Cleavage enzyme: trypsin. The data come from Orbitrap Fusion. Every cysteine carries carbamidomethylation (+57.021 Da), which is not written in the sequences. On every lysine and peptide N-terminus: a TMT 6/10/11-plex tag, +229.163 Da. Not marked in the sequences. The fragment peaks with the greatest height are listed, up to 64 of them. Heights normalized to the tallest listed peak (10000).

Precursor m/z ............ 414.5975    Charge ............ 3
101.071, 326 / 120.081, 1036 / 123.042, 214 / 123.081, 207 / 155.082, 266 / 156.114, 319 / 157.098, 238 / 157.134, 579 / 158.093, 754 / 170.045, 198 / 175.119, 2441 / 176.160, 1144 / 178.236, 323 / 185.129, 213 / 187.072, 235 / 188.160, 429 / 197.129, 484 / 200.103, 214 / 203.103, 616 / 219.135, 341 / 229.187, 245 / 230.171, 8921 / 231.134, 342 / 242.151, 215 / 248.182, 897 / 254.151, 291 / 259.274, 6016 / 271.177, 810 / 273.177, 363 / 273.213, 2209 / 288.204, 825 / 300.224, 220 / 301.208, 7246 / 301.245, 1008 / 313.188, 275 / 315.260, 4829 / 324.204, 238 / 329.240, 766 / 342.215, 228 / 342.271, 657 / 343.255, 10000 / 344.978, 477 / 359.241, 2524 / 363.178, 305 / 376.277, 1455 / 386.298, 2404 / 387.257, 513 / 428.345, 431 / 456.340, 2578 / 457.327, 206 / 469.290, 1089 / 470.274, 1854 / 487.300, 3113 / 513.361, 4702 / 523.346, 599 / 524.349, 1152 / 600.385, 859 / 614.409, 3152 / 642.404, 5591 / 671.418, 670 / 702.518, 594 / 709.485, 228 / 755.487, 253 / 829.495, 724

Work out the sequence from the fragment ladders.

The precursor ion at m/z 414.5975 carries charge 3+, so its neutral mass is 1240.771 Da.

In the y series, reading runs from the C-terminus and begins at water plus a proton (19.018):
y1 175.119: +156.101 = R
y2 288.204: +113.085 = L/I
y3 359.241: +71.037 = A
y4 487.300: +128.059 = Q
y5 600.385: +113.085 = L/I
Last y -> MH+ (whole peptide): 641.39 = an unassigned stretch

b series, N-terminal residue first, counted from a proton (1.007):
b1 343.255: +342.248 = L/I with the terminal +229.16
b2 456.340: +113.085 = L/I
b3 513.361: +57.021 = G
b4 642.404: +129.043 = E
b5 755.487: +113.083 = L/I

Match = LLGELQALR, mass (calc.) = 1240.771 Da. These steps cannot tell L from I.

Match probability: 99%
Assigned peaks: b1 (343.255); cleaved tag (230.171); b4 (642.404); a1 (315.260); b3 (513.361); a4 (614.409); y4 (487.300); b2 (456.340); y3 (359.241); y1 (175.119); y4-NH3 (470.274); y4-H2O (469.290); y5 (600.385); y2 (288.204); y2-NH3 (271.177); y1-NH3 (158.093); int. AL-CO (157.134); a2 (428.345); imm Q (101.071); int. LQA (313.188); b5 (755.487); int. GE (187.072); y3-NH3 (342.215); int. LQ (242.151); int. QA (200.103); int. AL (185.129)